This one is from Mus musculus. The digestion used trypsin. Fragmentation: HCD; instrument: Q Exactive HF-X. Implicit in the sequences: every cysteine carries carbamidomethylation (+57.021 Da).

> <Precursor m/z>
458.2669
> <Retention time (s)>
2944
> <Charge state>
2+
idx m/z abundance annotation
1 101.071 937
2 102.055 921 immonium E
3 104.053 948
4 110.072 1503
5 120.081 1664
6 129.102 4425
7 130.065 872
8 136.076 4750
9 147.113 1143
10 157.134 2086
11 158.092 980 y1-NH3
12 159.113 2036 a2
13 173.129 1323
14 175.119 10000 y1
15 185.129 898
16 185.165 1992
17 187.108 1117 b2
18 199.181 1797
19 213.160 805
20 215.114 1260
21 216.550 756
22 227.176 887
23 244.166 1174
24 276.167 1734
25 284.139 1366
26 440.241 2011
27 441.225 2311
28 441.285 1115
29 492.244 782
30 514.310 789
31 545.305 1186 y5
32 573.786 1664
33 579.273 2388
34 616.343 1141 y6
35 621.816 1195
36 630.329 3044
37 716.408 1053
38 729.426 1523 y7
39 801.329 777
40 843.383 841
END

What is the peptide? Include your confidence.
SVLAAEAVR (very high)

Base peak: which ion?
The signal at m/z 175.119 corresponds to y1, namely the last residue (R), charge 1+.

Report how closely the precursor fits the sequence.
Computed m/z 458.2665, giving +0.8 ppm error.

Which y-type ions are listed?
y1, y5, y6 and y7.

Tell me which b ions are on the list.
b2.